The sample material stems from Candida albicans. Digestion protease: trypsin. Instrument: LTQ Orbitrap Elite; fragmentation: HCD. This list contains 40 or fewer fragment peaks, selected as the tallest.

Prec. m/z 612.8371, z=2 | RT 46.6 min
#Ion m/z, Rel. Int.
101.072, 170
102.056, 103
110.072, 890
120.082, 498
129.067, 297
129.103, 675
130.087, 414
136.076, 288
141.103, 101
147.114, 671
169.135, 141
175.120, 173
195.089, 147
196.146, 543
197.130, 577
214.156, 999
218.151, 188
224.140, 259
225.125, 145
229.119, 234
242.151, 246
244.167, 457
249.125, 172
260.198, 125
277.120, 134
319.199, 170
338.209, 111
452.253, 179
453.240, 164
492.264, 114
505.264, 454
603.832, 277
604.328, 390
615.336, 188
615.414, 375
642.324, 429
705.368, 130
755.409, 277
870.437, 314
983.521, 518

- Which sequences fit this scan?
    QILDLHGETAK - 99%

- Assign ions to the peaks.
  - 214.156: a2
- 110.072: imm H
- 129.103: y1-H2O
- 147.114: y1
- 983.521: y9
- 505.264: y5
- 642.324: y6
- 130.087: y1-NH3
- 604.328: p-NH3++
- 870.437: y8
- 755.409: y7
- 603.832: p-H2O++
- 224.140: b2-H2O
- 242.151: b2
- 229.119: internal-LD
- 218.151: y2
- 452.253: b4-H2O
- 101.072: a1
- 319.199: y3
- 453.240: b4-NH3
- 195.089: internal-HG
- 225.125: b2-NH3
- 492.264: y9++
- 338.209: b3-NH3
- 102.056: imm E

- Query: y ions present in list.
  y1, y2, y3, y5, y6, y7, y8 and y9.

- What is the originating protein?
  3-hydroxyisobutyryl-CoA hydrolase (EHD3, Q5AI24), residues 478 to 488.

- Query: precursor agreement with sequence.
  The calculated m/z is 612.8328, so the error is +7.1 ppm.

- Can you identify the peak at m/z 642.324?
  Ion y6 is the peak at m/z 642.324: the last 6 residues (HGETAK), charge 1+.